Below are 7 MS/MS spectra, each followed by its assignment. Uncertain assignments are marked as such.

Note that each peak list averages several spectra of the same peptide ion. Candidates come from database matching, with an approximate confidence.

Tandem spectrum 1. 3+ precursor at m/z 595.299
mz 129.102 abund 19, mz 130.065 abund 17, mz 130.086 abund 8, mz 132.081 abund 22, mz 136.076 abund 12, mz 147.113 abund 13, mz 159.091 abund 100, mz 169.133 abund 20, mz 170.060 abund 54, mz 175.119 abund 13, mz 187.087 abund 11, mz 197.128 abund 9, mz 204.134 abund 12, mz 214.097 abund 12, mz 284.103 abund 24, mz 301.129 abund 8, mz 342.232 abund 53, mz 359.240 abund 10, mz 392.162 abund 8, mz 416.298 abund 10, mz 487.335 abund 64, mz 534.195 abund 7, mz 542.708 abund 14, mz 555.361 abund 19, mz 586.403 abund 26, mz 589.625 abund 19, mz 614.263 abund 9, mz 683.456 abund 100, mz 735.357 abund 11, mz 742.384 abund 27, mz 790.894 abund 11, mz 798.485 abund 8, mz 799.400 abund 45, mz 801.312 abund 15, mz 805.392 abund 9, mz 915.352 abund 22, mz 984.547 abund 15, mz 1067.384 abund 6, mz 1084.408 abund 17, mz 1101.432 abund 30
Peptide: WNNNRN[Deamidated]GEDPVAIRK (0.90); alternatively WNNN[Deamidated]RNGEDPVAIRK (0.05)
Modified residues: deamidation on N6
Molecular formula: C75H118N26O25
Calculated monoisotopic mass: 1782.8761 Da
Backbone bonds with an ion: 9 of 14
Protein: Succinate dehydrogenase flavoprotein subunit (sdhA, P0AC41)
Position in protein: 447-461
Taxon: Escherichia coli
Order not fixed by the main ion series: N3-N6, G7-E8, I13-R14
Identified fragments (best match): 159.091 (Imm-W); 683.456 (y6); 487.335 (y4); 342.232 (y6++); 799.400 (y14++); 1101.432 (b9); 742.384 (y13++); 586.403 (y5); 284.103 (b2-NH3); 169.133 (internal-PV-CO); 129.102 (y1-H2O); 589.625 (parent-NH3+++); 1084.408 (b9-NH3); 984.547 (y9); 542.708 (b9-NH3++); 147.113 (y1); 790.894 (y14-NH3++); 416.298 (y3); 197.128 (internal-PV); 798.485 (y7); 301.129 (b2); 392.162 (b6-NH3++); 130.086 (y1-NH3)

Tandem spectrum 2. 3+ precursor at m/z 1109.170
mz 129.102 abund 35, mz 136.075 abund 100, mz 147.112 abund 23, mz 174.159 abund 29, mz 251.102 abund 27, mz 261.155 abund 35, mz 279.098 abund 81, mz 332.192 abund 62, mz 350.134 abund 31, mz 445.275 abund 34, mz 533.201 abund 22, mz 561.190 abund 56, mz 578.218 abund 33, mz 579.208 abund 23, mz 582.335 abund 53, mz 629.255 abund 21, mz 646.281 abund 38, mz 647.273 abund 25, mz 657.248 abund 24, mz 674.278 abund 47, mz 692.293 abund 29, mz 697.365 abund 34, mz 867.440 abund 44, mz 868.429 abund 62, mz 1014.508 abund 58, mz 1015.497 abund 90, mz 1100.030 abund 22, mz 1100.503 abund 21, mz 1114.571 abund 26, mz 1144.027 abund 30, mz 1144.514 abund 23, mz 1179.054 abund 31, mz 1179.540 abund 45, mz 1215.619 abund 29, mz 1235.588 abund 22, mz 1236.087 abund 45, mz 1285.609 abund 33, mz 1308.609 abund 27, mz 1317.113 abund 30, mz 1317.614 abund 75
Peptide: YDANN[Deamidated]IYLATTYSETQNM[Oxidation]TVFGNN[Deamidated]HIANK (0.50); alternatively YDAN[Deamidated]NIYLATTYSETQNM[Oxidation]TVFGNN[Deamidated]HIANK (0.40)
Identified fragments (best match): 136.075 (Imm-Y); 1015.497 (y9); 279.098 (b2); 1317.614 (y23++); 332.192 (y3); 868.429 (y8); 561.190 (b5-H2O); 582.335 (y5); 674.278 (b6-H2O); 1179.540 (y21++); 1236.087 (y22++); 261.155 (y2); 129.102 (y1-H2O); 697.365 (y6); 445.275 (y4); 1285.609 (y23-CH4SO++); 350.134 (b3); 1144.027 (y20++); 692.293 (b6); 1215.619 (y11); 251.102 (a2); 1308.609 (y23-H2O++); 1114.571 (y10); 1144.514 (y20++ iso1); 147.112 (y1); 579.208 (b5)

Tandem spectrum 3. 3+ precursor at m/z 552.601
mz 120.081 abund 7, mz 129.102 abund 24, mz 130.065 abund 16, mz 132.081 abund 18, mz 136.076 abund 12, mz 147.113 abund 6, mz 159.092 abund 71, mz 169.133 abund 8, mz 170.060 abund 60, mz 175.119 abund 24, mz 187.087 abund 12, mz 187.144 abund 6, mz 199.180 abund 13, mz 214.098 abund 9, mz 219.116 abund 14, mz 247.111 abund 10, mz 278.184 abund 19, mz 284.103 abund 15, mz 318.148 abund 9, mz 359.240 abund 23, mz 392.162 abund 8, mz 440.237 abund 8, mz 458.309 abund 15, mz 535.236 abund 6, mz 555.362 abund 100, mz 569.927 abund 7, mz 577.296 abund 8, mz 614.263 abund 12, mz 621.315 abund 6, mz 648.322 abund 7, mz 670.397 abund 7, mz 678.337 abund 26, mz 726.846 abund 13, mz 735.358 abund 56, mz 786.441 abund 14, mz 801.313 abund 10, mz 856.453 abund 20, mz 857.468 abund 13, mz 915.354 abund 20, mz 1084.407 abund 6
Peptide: WNNNRN[Deamidated]GEDPVAIR (0.90); alternatively WNNN[Deamidated]RNGEDPVAIR (0.10)
Modified residues: deamidation on N6
Molecular formula: C69H106N24O24
Calculated monoisotopic mass: 1654.7812 Da
Backbone bonds with an ion: 8 of 13
Protein: Succinate dehydrogenase flavoprotein subunit (sdhA, P0AC41)
Position in protein: 447-460
Taxon: Escherichia coli
Order not fixed by the main ion series: N4-N6, G7-D9, A12-I13
Identified fragments (best match): 555.362 (y5); 159.092 (Imm-W); 735.358 (y13++); 678.337 (y12++); 175.119 (y1); 359.240 (y3); 856.453 (y8); 278.184 (y5++); 284.103 (b2-NH3); 458.309 (y4); 726.846 (y13-NH3++); 857.468 (y8 iso1); 392.162 (b6-NH3++); 1084.407 (b9-NH3); 621.315 (y11++)

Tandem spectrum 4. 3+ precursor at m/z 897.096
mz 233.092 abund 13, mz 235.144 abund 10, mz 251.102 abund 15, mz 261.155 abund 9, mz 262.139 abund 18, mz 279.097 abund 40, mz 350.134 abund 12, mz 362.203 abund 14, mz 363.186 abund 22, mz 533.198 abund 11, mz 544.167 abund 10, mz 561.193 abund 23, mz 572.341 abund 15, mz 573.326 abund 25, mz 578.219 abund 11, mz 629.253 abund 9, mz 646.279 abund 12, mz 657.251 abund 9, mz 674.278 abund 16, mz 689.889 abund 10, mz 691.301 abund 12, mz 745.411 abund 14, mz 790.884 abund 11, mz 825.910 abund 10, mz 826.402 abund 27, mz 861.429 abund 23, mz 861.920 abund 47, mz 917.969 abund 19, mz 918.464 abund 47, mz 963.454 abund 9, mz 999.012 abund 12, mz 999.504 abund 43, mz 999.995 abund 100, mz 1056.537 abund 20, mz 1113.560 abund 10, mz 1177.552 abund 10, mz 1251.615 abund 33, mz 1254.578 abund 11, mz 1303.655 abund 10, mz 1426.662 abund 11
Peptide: YDANNIYLAANYGETRN[Deamidated]ATPITN[Deamidated]K (0.95)
Modified residues: deamidation on N17 and deamidation on N23
Molecular formula: C117H177N31O42
Calculated monoisotopic mass: 2688.2667 Da
Backbone bonds with an ion: 14 of 23
Protein: Outer membrane porin F (ompF, P02931)
Position in protein: 242-265
Taxon: Escherichia coli
Order not fixed by the main ion series: Y1-D2, N11-Y12, G13-N17, A18-T19, P20-I21, N23-K24
Identified fragments: 999.995 (y18++); 918.464 (y17++); 861.920 (y16++); 999.504 (y9-NH3); 279.097 (b2); 826.402 (y15++); 573.326 (y5); 561.193 (b5-NH3); 363.186 (y3); 1056.537 (y19++); 262.139 (y2); 674.278 (b6-NH3); 251.102 (a2); 745.411 (y7); 350.134 (b3); 691.301 (b6); 790.884 (y14++); 578.219 (b5); 1113.560 (y20++); 1303.655 (y12)

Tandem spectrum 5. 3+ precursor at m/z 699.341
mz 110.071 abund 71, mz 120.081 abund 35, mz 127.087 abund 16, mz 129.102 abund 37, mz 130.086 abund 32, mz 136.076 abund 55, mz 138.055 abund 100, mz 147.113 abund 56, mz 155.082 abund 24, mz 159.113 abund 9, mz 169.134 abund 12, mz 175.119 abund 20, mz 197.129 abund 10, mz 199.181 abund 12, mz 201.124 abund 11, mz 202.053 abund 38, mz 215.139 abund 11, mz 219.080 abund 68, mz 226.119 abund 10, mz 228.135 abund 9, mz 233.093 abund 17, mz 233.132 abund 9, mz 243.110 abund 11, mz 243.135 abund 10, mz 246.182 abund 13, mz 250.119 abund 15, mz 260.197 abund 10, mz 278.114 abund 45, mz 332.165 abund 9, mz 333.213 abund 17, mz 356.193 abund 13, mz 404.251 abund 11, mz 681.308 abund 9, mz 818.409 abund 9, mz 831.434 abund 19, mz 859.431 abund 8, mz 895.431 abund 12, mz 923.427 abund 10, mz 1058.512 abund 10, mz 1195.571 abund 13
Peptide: AM[Oxidation]IEAGAAAVHFEDQLASVK, carrying a sodium ion in place of a proton (+21.982 Da) at an undetermined site (0.90)
Protein: Isocitrate lyase (aceA, P0A9G6)
Position in protein: 174-193
Taxon: Escherichia coli
Identified fragments: 110.071 (Imm-H); 219.080 (b2); 147.113 (y1); 129.102 (y1-H2O); 120.081 (Imm-F); 130.086 (y1-NH3); 155.082 (b2-CH4SO); 333.213 (y3); 1195.571 (y10); 246.182 (y2); 404.251 (y4); 1058.512 (y9); 332.165 (b3); 818.409 (y16++)

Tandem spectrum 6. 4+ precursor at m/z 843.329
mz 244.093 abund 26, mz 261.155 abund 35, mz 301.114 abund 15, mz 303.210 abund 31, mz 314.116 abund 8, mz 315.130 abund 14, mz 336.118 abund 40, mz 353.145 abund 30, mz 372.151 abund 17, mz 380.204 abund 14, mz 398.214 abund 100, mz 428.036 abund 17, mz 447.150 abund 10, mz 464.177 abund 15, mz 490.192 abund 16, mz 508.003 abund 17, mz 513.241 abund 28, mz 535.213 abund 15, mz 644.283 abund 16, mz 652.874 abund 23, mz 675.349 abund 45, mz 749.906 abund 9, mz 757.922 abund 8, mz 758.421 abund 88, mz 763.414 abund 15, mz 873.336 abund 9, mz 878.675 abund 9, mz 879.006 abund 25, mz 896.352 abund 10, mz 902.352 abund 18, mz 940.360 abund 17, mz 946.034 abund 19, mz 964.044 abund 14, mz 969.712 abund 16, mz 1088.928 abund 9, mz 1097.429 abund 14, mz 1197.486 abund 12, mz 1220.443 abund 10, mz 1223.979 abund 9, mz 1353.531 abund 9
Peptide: YGDQAMAGMDHSQMMGHMGHGNMNHMN[Deamidated]HGGK (0.90)
Modified residues: deamidation on N27
Molecular formula: C133H200N46O44S7
Calculated monoisotopic mass: 3369.2872 Da
Backbone bonds with an ion: 11 of 30
Protein: Multicopper oxidase CueO (cueO, P36649)
Position in protein: 371-401
Taxon: Escherichia coli
Order not fixed by the main ion series: Y1-D3, G8-H11, S12-H20, G21-H25, G29-K31
Identified fragments: 398.214 (y4); 336.118 (b3); 261.155 (y3); 513.241 (y5); 244.093 (internal-DQ); 879.006 (y24+++ iso1); 946.034 (y26+++); 902.352 (y25+++); 372.151 (internal-GDQA); 644.283 (y6); 969.712 (y27+++); 464.177 (b4); 535.213 (b5); 301.114 (internal-GDQ); 1097.429 (y20++); 380.204 (y4-H2O); 315.130 (internal-DQA); 1197.486 (y11); 447.150 (b4-NH3); 878.675 (y24+++); 1088.928 (y20-NH3++)

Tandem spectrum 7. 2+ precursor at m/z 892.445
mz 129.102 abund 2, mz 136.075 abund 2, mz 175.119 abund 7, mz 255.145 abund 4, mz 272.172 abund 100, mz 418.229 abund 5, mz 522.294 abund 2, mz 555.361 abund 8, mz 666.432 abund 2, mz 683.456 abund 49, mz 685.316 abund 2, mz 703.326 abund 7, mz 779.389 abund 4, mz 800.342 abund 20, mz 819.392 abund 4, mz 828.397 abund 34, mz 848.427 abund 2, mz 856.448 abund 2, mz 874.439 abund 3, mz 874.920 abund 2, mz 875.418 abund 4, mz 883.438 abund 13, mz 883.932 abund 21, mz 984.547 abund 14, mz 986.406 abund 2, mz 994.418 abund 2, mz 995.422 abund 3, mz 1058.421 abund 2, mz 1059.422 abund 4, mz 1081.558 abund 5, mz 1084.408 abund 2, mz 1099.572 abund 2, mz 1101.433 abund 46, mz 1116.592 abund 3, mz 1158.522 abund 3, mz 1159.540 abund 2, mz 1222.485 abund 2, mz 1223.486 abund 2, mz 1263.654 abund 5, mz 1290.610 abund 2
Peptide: WNNNRN[Deamidated]GEDPVAIRK (0.90)
Modified residues: deamidation on N6
Molecular formula: C75H118N26O25
Calculated monoisotopic mass: 1782.8761 Da
Backbone bonds with an ion: 5 of 14
Protein: Succinate dehydrogenase flavoprotein subunit (sdhA, P0AC41)
Position in protein: 447-461
Taxon: Escherichia coli
Order not fixed by the main ion series: W1-R5, G7-E8, P10-R14
Identified fragments: 683.456 (y6); 1101.433 (b9); 883.932 (parent-NH3++); 800.342 (b6); 984.547 (y9); 883.438 (parent-H2O++); 1081.558 (y10-H2O); 819.392 (b14++); 685.316 (b5); 1099.572 (y10); 1084.408 (b9-NH3); 129.102 (y1-H2O); 666.432 (y6-NH3); 986.406 (b8)

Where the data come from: Taxonomy: Escherichia coli. Peptides were fragmented with HCD.